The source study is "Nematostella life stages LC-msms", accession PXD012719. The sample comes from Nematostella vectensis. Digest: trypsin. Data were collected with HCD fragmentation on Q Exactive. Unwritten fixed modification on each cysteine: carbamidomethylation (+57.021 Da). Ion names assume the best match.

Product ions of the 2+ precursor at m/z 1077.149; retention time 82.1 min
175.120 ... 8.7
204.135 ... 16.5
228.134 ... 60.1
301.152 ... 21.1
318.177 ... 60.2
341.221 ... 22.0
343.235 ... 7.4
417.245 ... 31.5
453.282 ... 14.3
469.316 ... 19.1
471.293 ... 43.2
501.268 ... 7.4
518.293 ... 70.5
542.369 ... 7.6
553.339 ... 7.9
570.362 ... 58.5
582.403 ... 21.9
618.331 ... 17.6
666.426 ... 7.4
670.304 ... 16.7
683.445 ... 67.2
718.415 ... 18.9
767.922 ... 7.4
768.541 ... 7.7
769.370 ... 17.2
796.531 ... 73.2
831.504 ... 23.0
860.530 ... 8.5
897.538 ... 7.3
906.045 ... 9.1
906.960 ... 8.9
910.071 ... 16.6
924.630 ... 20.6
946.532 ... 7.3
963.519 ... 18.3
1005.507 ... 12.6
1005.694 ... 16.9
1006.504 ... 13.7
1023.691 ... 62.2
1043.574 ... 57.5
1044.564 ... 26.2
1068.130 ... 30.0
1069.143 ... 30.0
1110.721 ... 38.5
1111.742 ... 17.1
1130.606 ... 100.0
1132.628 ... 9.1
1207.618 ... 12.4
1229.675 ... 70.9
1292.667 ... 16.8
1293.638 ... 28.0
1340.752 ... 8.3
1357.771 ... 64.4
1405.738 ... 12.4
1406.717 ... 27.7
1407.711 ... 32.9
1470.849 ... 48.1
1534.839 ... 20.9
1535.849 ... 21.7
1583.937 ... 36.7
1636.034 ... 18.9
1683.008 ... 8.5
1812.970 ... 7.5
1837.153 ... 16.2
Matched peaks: 204.135 y2+, 318.177 y3+, 417.245 y4+, 518.293 y5+, 718.415 y7+, 831.504 y8+, 946.532 y9+, 1043.574 y10+, 1130.606 y11+, 1229.675 y12+, 1357.771 y13+, 1470.849 y14+, 1583.937 y15+, 1683.008 y16+, 906.045 y17++, 343.235 b3+, 471.293 b4+, 570.362 b5+, 683.445 b6+, 796.531 b7+, 924.630 b8+, 1023.691 b9+, 1110.721 b10+, 301.152 y3-NH3+, 501.268 y5-NH3+, 1340.752 y13-NH3+, 453.282 b4-H2O+, 553.339 b5-NH3+, 666.426 b6-NH3+, 1005.694 b9-H2O+, 542.369 a5+, 228.134 internal QV, 341.221 internal QVI, 469.316 internal KQVI
Best candidate: ITKQVIIKVSPDLTVTVNGK
Estimated probability: 99%
Mods: none | Molecular formula: C97H173N25O29 | Share of listed intensity explained: 70% | Cleavages seen: 15 of 19 | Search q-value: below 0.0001 | Observed mass: 2152.283 Da | Residues the ladder does not order: I1-K3, T14-V15, G19-K20